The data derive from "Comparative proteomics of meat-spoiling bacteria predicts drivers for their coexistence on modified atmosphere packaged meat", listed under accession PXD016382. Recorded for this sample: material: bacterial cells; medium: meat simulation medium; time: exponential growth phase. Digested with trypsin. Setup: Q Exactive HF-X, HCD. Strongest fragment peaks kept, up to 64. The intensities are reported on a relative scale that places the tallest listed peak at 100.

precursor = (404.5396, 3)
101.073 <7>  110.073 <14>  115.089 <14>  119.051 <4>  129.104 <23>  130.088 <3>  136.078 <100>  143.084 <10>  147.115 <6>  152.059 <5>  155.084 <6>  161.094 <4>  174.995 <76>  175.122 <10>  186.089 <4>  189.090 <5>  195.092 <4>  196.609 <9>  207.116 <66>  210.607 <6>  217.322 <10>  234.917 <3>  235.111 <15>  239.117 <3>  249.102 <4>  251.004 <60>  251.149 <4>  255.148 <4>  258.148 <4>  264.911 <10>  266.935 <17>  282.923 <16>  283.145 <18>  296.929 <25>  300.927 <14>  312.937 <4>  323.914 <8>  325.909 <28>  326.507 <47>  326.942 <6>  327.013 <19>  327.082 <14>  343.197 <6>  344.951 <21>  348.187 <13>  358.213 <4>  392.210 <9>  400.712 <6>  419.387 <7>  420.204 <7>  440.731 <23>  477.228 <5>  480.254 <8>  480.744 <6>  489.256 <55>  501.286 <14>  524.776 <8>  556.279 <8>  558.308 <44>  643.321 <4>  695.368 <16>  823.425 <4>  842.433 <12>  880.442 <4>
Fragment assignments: [(175.122, "y1+"), (501.286, "y4+"), (251.149, "y4++"), (558.308, "y5+"), (695.368, "y6+"), (348.187, "y6++"), (823.425, "y7+"), (440.731, "y8++"), (489.256, "y9++"), (326.507, "y9+++"), (524.776, "y10++"), (235.111, "b2+"), (480.254, "y9-H2O++"), (480.744, "y9-NH3++"), (207.116, "a2+"), (283.145, "internal-PGQ"), (420.204, "internal-PGQH"), (477.228, "internal-PGQHG"), (101.073, "imm. Q"), (110.073, "imm. H"), (136.078, "imm. Y")]
Best candidate: YAPGQHGPTQR, probability 0.99
PTMs: none | Chemical formula: C52H78N18O16 | Mass error: +10.4 ppm | Bond coverage: 8 of 10 | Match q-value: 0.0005 | Taxon: Brochothrix thermosphacta | Measured neutral mass: 1210.597 Da | Specificity: one end was not made by the enzyme